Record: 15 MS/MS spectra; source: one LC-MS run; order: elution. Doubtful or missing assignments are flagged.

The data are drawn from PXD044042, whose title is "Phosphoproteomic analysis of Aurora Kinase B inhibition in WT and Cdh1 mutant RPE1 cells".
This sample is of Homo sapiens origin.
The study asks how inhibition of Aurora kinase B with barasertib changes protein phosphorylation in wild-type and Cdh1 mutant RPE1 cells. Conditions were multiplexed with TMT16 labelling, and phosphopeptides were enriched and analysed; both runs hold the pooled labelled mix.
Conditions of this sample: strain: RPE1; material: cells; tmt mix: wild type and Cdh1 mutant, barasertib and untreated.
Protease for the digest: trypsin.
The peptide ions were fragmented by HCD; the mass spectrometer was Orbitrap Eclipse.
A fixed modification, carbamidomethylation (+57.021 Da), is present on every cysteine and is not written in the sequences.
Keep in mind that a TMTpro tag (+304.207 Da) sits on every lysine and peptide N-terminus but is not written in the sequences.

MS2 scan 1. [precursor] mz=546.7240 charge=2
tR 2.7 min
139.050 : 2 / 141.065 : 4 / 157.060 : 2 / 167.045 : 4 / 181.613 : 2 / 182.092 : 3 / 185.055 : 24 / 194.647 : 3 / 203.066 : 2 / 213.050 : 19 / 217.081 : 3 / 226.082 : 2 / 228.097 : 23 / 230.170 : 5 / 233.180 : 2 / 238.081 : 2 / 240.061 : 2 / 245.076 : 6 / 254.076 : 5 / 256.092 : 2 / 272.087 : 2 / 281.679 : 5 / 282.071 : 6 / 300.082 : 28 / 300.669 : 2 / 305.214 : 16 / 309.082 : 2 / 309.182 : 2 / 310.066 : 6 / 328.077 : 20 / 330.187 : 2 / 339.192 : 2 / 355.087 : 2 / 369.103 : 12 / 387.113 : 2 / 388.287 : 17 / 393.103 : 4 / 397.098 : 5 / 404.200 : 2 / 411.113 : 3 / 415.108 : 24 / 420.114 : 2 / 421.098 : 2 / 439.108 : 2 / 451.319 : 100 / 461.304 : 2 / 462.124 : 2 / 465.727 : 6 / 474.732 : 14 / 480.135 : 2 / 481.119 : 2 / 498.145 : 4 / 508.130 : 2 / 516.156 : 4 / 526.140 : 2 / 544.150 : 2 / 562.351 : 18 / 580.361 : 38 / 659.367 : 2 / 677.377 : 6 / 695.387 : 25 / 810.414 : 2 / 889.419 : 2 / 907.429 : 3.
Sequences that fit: no confident match

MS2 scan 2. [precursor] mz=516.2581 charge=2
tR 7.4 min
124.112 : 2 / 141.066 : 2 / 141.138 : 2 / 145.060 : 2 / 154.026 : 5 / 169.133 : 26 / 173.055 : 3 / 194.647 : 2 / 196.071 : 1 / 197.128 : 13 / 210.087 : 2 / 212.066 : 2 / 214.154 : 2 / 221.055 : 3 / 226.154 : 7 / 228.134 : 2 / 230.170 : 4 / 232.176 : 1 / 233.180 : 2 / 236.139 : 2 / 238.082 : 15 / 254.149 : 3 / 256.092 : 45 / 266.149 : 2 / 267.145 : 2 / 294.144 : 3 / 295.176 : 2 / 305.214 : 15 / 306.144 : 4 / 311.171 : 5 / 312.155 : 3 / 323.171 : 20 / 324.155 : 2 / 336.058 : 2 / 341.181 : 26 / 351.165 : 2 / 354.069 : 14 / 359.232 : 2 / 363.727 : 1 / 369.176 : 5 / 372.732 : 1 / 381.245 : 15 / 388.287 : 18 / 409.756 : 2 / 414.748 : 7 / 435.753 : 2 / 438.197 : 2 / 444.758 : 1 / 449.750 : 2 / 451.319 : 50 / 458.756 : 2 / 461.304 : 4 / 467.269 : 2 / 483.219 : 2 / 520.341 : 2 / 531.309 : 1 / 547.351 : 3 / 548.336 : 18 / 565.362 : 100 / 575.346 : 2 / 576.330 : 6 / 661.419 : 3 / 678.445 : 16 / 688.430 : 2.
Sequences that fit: no reliable match

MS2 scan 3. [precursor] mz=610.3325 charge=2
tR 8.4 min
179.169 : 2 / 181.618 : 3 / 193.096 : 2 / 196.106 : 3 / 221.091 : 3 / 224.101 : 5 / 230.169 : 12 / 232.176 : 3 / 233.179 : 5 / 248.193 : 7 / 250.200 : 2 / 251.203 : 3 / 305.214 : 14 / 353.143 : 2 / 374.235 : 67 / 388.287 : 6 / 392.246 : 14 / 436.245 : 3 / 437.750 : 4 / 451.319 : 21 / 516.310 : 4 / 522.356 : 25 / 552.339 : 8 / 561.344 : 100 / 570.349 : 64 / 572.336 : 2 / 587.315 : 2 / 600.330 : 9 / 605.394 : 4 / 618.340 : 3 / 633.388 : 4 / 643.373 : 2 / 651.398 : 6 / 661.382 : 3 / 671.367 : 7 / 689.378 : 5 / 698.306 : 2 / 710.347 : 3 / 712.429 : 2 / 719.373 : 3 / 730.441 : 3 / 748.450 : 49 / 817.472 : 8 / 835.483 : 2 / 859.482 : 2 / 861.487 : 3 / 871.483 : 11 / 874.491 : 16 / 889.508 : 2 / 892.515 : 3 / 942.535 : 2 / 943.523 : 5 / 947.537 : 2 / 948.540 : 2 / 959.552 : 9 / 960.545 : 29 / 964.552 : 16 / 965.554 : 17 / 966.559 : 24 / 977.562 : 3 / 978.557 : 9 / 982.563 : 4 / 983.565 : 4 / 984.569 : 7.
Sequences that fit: no reliable match

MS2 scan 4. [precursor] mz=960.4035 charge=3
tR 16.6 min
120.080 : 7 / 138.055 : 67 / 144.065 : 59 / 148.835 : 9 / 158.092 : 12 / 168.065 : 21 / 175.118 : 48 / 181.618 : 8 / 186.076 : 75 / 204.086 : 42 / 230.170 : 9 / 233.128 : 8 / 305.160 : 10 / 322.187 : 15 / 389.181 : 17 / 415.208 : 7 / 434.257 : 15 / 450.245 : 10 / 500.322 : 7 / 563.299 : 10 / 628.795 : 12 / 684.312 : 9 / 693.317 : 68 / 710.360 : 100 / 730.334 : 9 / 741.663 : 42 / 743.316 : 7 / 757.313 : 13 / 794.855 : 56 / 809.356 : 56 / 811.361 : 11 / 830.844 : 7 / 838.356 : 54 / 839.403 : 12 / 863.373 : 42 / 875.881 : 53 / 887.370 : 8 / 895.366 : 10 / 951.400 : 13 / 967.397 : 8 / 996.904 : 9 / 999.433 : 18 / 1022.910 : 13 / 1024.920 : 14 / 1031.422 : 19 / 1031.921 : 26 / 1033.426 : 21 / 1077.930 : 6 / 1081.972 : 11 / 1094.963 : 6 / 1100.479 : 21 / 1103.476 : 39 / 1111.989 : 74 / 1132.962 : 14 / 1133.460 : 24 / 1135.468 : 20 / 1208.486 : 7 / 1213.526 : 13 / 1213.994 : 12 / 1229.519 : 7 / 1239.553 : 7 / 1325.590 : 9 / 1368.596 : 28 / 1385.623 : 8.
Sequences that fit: no peptide assigned

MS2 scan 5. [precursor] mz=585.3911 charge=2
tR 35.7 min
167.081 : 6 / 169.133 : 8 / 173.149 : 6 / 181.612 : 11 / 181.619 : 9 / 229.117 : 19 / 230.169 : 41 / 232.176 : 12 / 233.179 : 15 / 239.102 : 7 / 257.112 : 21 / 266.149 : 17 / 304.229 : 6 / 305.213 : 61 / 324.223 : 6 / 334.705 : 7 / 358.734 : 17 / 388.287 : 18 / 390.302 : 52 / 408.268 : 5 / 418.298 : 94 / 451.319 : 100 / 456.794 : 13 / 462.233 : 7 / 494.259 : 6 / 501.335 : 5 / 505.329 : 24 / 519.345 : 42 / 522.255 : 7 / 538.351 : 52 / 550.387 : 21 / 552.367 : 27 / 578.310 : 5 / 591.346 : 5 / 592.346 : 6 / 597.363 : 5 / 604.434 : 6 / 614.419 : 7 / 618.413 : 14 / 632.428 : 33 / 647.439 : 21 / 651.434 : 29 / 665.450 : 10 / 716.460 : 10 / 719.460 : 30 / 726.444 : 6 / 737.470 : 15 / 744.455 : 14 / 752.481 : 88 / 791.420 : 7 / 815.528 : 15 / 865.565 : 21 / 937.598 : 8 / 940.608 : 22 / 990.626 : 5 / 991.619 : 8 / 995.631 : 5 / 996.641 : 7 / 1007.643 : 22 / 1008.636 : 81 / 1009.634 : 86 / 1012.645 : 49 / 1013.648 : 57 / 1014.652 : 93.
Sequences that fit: unassigned

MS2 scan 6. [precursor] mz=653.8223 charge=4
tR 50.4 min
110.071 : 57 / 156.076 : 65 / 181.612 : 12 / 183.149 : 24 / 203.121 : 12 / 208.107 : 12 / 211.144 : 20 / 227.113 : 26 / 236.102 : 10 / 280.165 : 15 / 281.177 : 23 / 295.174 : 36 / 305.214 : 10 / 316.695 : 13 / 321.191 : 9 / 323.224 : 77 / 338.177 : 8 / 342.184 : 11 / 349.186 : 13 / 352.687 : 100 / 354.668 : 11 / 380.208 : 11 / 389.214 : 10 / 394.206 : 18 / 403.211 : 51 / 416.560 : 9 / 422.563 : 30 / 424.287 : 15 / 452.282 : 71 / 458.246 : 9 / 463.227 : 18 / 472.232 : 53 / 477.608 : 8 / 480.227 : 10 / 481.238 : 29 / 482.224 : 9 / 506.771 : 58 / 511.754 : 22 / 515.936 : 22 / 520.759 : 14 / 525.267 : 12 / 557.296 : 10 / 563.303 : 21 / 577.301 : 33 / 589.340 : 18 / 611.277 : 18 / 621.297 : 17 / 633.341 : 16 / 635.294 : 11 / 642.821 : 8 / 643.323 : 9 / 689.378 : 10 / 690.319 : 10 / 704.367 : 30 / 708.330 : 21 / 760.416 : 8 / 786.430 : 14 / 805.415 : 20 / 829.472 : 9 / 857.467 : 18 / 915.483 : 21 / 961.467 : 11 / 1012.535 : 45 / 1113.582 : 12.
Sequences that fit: not identified

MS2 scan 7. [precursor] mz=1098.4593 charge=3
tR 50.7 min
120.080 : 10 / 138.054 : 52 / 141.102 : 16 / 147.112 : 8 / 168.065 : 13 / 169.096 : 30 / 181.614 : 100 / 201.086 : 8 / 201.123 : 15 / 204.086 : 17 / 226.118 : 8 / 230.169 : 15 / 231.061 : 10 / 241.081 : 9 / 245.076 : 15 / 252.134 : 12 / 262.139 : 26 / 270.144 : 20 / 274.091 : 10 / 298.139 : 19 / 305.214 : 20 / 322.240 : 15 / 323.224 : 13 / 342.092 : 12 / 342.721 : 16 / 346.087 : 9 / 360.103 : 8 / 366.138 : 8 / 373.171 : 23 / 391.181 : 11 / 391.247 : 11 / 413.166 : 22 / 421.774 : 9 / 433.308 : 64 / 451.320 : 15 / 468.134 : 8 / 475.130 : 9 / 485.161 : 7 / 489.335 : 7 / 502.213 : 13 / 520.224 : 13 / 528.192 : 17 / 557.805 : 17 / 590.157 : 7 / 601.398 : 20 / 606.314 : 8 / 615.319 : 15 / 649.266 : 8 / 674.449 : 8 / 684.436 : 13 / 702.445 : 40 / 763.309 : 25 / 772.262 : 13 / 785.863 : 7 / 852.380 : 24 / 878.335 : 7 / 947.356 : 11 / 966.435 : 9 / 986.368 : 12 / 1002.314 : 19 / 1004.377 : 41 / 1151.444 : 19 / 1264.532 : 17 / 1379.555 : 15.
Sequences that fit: unidentified

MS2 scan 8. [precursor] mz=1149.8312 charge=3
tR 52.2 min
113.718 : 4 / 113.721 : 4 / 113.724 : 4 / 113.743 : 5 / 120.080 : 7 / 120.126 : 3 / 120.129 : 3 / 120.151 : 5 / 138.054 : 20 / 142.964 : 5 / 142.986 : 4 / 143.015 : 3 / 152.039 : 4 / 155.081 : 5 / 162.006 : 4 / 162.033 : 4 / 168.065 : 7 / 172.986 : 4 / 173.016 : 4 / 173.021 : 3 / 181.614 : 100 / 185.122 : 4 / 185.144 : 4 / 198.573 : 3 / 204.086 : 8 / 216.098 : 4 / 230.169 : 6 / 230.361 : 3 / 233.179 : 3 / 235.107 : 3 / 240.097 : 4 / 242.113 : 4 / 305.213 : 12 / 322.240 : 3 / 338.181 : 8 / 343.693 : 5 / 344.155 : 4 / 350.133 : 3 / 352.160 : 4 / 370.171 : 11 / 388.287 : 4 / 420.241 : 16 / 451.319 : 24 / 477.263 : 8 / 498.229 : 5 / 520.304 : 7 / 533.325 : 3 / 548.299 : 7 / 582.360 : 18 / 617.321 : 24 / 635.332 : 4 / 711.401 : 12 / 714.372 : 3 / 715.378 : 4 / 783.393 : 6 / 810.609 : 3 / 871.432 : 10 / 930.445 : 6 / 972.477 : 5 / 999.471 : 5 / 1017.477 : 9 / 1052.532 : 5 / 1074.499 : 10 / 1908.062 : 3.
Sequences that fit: unassigned

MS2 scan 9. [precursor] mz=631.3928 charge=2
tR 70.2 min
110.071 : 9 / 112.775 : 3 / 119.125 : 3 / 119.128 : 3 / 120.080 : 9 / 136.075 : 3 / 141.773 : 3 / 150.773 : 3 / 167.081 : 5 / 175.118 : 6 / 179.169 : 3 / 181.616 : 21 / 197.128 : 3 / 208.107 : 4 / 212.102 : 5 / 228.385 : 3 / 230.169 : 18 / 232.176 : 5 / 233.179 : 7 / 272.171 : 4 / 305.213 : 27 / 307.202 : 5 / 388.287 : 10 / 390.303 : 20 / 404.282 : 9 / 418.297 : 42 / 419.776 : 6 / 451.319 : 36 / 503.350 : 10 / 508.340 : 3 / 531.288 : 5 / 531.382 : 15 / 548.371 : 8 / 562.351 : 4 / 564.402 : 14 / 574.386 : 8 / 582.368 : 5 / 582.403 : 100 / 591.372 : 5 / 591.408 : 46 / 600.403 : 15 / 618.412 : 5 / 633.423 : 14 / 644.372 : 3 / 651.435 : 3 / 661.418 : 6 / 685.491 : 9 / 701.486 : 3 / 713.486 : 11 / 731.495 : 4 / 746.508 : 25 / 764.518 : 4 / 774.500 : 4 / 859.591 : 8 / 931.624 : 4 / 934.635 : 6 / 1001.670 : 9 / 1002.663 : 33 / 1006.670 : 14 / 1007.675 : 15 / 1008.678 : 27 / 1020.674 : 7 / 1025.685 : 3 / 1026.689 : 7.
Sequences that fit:
* LISILGDAR (more likely than not, 65%)
Fragment ions: 175.118 y1, 531.288 y5, 644.372 y6, 418.297 b1, 531.382 b2, 618.412 b3, 731.495 b4, 600.403 b3-H2O, 713.486 b4-H2O, 390.303 a1, 305.213 tag ion

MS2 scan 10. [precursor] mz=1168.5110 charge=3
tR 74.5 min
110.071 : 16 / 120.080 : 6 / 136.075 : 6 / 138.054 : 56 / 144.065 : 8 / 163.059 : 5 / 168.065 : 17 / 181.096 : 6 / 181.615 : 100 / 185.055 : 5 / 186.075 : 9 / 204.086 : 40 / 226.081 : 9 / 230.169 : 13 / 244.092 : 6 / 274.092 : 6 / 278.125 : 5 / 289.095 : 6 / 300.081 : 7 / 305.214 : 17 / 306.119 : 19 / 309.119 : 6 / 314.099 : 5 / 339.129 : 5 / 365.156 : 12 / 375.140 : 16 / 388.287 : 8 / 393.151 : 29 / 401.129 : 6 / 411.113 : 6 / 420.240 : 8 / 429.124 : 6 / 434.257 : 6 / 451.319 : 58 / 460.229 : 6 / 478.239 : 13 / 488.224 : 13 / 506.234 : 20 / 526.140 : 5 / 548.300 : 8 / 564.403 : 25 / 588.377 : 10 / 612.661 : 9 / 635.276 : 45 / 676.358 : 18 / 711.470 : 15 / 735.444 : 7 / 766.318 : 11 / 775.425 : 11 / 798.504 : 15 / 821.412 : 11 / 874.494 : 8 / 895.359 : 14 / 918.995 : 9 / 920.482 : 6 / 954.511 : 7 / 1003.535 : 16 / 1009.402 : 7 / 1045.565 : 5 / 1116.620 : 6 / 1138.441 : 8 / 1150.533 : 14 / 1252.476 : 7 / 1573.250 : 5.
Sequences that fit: no confident match

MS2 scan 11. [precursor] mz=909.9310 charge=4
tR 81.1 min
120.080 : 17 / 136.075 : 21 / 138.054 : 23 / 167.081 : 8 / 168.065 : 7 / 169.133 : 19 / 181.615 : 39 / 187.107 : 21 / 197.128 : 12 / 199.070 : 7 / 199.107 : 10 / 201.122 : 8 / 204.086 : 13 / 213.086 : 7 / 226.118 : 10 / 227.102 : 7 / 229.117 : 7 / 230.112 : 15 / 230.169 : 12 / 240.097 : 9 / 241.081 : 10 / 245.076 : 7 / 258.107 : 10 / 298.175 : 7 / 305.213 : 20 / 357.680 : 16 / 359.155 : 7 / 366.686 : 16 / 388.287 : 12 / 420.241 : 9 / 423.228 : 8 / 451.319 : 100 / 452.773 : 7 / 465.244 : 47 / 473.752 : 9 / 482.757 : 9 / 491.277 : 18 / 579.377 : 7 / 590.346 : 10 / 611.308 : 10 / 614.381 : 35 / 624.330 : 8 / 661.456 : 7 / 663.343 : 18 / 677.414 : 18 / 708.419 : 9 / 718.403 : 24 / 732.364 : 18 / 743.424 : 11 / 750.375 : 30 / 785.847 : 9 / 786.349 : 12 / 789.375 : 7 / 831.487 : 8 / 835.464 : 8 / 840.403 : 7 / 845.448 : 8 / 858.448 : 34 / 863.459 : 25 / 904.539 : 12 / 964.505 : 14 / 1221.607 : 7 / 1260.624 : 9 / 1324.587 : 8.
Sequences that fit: unassigned

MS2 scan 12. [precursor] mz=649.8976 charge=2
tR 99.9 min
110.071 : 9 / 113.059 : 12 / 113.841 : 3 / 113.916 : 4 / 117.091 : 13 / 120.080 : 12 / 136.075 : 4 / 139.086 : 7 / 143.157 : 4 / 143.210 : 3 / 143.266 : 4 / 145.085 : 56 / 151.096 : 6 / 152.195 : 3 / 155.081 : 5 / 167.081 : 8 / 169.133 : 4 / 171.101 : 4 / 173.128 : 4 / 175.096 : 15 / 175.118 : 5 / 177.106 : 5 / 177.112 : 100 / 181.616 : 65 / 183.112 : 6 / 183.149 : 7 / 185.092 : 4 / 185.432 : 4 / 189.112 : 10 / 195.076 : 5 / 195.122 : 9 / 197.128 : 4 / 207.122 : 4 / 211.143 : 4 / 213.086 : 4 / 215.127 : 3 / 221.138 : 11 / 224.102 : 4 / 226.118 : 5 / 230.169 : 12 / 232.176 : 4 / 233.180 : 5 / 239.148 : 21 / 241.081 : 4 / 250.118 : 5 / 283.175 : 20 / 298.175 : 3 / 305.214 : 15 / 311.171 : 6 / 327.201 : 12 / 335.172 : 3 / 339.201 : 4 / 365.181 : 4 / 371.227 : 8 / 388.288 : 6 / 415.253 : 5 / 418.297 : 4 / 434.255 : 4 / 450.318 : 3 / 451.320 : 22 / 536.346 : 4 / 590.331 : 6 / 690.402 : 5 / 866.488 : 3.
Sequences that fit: unidentified

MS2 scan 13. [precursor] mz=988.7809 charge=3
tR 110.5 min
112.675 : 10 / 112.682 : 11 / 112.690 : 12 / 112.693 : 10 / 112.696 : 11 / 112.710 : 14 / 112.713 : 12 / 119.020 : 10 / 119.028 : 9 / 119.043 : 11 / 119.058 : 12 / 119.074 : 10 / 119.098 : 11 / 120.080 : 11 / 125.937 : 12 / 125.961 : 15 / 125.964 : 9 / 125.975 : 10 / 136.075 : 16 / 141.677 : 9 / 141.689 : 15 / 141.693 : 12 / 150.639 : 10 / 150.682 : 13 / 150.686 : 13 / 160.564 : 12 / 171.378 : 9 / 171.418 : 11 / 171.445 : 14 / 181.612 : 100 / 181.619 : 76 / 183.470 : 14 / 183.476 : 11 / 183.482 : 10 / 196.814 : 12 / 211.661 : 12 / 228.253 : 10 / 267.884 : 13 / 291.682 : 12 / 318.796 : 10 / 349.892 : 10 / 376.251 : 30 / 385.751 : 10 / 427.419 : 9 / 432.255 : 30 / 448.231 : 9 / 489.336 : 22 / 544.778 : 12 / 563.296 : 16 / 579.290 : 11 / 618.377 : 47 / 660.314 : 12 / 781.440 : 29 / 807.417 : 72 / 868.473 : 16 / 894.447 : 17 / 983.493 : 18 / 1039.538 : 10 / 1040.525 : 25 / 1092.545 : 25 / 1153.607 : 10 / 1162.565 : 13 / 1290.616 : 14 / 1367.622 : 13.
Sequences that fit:
* LAYESDGIVVS[+79.9663]NDTY[+79.9663]RDLQGER (less likely, 25%)
* LAYESDGIVVS[+79.9663]NDT[+79.9663]YRDLQGER (less likely, 20%)
* LAYESDGIVVSNDT[+79.9663]Y[+79.9663]RDLQGER (less likely, 15%)
Localization is not certain.
Fragment ions (top candidate): 489.336 b2, 781.440 b4, 868.473 b5, 983.493 b6, 1040.525 b7, 1153.607 b8, 136.075 immonium Y

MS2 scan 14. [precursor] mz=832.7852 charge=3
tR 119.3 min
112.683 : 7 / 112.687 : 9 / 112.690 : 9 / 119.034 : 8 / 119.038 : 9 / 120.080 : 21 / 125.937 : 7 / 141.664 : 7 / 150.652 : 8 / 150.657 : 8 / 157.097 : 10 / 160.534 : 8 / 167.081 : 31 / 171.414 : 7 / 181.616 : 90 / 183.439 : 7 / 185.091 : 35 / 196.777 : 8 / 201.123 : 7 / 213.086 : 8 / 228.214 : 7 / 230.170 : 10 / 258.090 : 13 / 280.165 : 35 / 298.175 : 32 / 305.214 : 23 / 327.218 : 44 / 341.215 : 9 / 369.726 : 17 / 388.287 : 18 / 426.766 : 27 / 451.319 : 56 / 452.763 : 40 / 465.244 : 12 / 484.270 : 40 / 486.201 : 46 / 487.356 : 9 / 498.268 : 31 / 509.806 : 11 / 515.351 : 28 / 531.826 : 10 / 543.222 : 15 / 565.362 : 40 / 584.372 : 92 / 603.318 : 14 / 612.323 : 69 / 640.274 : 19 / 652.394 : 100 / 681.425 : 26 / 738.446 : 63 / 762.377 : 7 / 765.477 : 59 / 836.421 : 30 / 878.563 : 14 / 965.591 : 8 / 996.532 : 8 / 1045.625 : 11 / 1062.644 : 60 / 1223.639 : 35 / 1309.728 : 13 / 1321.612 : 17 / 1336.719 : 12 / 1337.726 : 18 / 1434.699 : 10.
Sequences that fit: no reliable match

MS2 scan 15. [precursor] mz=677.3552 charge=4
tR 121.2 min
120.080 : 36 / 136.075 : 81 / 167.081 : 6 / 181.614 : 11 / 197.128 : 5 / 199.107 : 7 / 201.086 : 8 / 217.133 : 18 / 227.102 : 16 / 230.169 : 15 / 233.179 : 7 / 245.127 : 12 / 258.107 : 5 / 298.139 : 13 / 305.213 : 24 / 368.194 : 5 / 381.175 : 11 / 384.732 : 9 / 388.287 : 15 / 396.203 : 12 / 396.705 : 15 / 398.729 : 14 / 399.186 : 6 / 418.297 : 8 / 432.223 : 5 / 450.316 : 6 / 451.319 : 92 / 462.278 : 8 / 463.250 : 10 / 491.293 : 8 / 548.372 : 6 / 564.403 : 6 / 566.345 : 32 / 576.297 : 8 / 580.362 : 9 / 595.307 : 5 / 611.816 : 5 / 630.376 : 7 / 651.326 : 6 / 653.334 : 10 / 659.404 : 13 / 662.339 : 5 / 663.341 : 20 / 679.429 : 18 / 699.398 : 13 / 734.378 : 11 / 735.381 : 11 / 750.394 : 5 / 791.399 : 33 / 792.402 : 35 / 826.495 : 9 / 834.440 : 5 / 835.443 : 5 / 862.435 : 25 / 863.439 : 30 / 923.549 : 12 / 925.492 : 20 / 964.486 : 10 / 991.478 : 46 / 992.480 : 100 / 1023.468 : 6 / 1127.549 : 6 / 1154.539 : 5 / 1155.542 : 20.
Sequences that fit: no reliable match